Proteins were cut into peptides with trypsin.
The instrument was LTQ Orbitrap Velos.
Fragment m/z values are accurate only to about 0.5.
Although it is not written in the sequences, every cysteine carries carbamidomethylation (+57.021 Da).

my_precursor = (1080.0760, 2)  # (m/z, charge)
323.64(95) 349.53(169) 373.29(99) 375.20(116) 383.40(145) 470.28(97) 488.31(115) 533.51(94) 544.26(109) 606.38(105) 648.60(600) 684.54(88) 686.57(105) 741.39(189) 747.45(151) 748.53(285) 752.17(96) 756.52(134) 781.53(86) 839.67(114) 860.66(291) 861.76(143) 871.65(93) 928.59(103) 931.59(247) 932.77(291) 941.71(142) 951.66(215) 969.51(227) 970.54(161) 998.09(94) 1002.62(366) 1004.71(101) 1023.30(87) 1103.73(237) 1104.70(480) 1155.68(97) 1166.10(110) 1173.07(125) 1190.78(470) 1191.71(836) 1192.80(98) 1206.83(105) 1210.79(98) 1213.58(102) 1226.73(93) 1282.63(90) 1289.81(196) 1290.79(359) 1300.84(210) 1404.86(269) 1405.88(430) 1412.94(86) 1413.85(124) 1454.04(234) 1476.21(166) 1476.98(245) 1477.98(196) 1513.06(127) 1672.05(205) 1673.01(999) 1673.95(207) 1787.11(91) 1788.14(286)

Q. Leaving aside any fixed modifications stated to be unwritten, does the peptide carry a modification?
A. No, none to report.

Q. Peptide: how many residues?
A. Its length is 22 residues.

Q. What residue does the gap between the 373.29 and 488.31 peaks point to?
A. The difference is 115.02, which corresponds to aspartate (D), residue mass 115.03.

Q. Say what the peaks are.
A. 533.51: y5, 648.60: y6 +D, 747.45: y7 +V, 860.66: y8 +L, 931.59: y9 +A, 1002.62: y10 +A, 1103.73: y11 +T, 1190.78: y12 +S, 1289.81: y13 +V, 1404.86: y14 +D, 1672.05: y17 +PVA, 1787.11: y18 +D, 373.29: b4, 488.31: b5 +D, 684.54: b7 +PV, 969.51: b10 +ADV, 1412.94: b15, 470.28: b5-H2O, 951.66: b10-H2O, 941.71: y19-H2O++ or a10, 861.76: y8 13C, 970.54: b10 13C

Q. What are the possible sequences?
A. {"STAIDPVADVSTAALVDTTAIK": 0.99}